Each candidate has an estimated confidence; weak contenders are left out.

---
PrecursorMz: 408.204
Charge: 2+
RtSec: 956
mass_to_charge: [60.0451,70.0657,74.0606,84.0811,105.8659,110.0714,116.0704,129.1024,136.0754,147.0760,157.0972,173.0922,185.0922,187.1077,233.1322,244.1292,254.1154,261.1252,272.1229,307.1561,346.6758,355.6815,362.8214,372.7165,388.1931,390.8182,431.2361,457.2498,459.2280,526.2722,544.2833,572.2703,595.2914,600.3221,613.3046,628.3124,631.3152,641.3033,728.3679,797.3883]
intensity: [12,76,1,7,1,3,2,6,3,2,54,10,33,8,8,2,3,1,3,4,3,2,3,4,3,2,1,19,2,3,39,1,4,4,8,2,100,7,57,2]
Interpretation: SPSSGRAPG
Estimated confidence: 0.98
Formula: C32H54N12O13 | Bond coverage: 6 of 8 | Source protein: Krueppel-like factor 16 (KLF16, Q9BXK1)
Matched peaks: 173.09 = y2 | 244.13 = y3 | 457.25 = y5 | 544.28 = y6 | 631.32 = y7 | 728.37 = y8 | 185.09 = b2 | 272.12 = b3 | 526.27 = y6-H2O | 613.30 = y7-H2O | 307.16 = y7-H2O++ | 355.68 = y8-H2O++ | 254.12 = b3-H2O | 60.05 = a1 | 157.10 = a2 | 388.19 = int SSGR | 70.07 = imm. P

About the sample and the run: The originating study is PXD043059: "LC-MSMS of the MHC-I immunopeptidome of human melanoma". Source species: Homo sapiens. Sample conditions: extract: MHC class I immunoprecipitated peptides. The peptides were not produced by a protease digestion step. Recorded on orbitrap.